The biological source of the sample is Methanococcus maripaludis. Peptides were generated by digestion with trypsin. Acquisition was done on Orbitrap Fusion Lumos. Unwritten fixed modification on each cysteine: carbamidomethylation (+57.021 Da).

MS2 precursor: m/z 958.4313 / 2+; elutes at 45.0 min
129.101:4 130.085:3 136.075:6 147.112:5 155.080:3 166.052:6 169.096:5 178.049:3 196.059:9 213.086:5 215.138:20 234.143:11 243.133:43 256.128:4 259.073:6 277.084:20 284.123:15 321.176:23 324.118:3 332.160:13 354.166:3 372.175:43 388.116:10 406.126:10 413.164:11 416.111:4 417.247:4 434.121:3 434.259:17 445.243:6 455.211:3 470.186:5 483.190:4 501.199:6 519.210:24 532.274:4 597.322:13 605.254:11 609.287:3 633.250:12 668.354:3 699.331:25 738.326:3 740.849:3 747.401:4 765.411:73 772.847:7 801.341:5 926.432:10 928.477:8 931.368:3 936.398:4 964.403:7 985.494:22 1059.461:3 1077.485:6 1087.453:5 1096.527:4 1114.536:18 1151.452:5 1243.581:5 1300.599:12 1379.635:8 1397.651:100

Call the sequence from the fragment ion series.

In neutral form, the 2+ precursor at m/z 958.4313 has a mass of 1914.848 Da.

y series, reading in from the C-terminus, initial value water plus a proton (19.018):
y1 147.112: +128.094 = K
y2 234.143: +87.031 = S
y3 321.176: +87.033 = S
y4 434.259: +113.083 = L/I
y5 597.322: +163.063 = Y
y6 668.354: +71.032 = A
y7 765.411: +97.057 = P
y8 928.477: +163.066 = Y
y9 985.494: +57.017 = G
y10 1114.536: +129.042 = E
y11 1243.581: +129.045 = E
y12 1300.599: +57.018 = G
y13 1397.651: +97.052 = P
From: last y ion; to: whole peptide (MH+); difference: 518.20 = residues left unassigned

b ladder, read from the N-terminal end, beginning with a proton (1.007):
b2 243.133: +242.126 = possibly E + L/I, or K + N
b3 372.175: +129.042 = E
b4 519.210: +147.035 = M(+15.99)
b? 931.368: +412.158 = residues left unassigned
b? 1151.452: +220.084 = possibly G + Y

That gives [gap 242.126]EM[Oxidation]PGEEGYPAYLSSK; these steps do not settle the rest. Leu and Ile weigh the same, so both are written L.

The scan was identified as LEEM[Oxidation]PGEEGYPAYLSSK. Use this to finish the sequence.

The gap of 242.126 is LE, calculated 242.127.
The peptide's calculated mass is 1914.856 Da.

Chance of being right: 0.99
Ions assigned:
129.101	y(1)-H2O
130.085	y(1)-NH3
136.075	imm. Y
147.112	y(1)
155.080	PG internal
169.096	PA internal
215.138	a(2)
234.143	y(2)
243.133	b(2)
259.073	EM[Oxidation]-H2O internal
277.084	EM[Oxidation] internal
284.123	PGE internal
321.176	y(3)
332.160	YPA internal
354.166	b(3)-H2O
372.175	b(3)
388.116	EEM[Oxidation]-H2O internal
406.126	EEM[Oxidation] internal
413.164	PGEE internal
434.259	y(4)
445.243	PAYL internal
455.211	b(4)-CH4SO
470.186	PGEEG internal
501.199	b(4)-H2O
519.210	b(4)
532.274	PAYLS internal
597.322	y(5)
609.287	b(6)-CH4SO
633.250	PGEEGY internal
668.354	y(6)
699.331	y(13)++
738.326	b(7)-CH4SO
740.849	y(14)-CH4SO++
747.401	y(7)-H2O
765.411	y(7)
772.847	y(14)++
926.432	p-CH4SO++
928.477	y(8)
931.368	b(8)
985.494	y(9)
1087.453	b(10)-CH4SO
1096.527	y(10)-H2O
1114.536	y(10)
1151.452	b(10)
1243.581	y(11)
1300.599	y(12)
1379.635	y(13)-H2O
1397.651	y(13)